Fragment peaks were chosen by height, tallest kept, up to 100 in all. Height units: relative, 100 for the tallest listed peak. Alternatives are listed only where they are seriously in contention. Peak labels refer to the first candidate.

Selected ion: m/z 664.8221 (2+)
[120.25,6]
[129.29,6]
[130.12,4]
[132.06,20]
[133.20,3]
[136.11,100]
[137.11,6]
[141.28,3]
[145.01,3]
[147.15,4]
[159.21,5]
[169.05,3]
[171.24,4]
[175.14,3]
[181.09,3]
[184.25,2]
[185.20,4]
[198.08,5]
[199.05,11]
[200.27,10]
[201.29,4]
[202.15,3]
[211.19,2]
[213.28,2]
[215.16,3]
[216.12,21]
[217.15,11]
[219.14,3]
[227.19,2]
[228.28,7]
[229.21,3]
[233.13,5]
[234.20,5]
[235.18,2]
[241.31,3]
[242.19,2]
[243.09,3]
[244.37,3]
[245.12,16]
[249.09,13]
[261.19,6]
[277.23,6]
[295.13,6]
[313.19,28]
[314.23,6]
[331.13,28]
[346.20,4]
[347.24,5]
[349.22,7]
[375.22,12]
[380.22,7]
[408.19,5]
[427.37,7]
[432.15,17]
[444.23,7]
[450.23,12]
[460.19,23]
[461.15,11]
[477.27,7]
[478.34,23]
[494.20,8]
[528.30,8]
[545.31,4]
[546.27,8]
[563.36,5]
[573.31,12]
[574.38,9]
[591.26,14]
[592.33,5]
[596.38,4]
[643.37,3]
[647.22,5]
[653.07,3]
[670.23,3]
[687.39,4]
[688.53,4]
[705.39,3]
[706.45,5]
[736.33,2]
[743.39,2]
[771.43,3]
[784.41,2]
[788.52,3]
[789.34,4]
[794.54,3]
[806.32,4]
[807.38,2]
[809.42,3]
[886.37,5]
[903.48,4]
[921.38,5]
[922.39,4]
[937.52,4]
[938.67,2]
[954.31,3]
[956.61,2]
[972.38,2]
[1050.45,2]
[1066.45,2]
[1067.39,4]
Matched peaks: {"y1 +L": 132.06, "y2 +I": 245.12, "y3 +Y": 408.19, "b3 +ESN": 331.13, "b4 +F": 478.34, "b5 +I": 591.26, "b6 +N": 705.39, "b7 +T": 806.32, "b8 +D": 921.38, "y2-H2O": 227.19, "b2-H2O": 199.05, "b3-H2O": 313.19, "b4-H2O": 460.19, "b5-H2O": 573.31, "b6-H2O": 687.39, "b7-NH3": 789.34, "b8-H2O": 903.48, "b9-H2O": 1066.45, "b9-NH3": 1067.39, "a4": 450.23, "imm Y": 136.11, "b5 13C": 592.33, "b7 13C": 807.38}
Likeliest peptide: ESNFINTDYIL
How sure: 99%
Modified residues: none
Chemical formula: C60H89N13O21
Calculated mass: 1327.6296 Da
Precursor error: +0.0 ppm
Explained intensity: 46%
Bonds covered: 8 of 10

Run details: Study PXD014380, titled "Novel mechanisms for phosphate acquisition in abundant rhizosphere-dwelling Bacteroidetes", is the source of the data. Organism of origin: Flavobacterium sp. 316. The sample: strain: DSM2064 (UW101); treatment: phosphate replete; dose: 1.4 mM KH2PO4; medium: Minimal A medium with glucose. Digest: trypsin. The mass spectrometer was Orbitrap Fusion ETD. The fragment scans are low resolution (about ±0.5 m/z).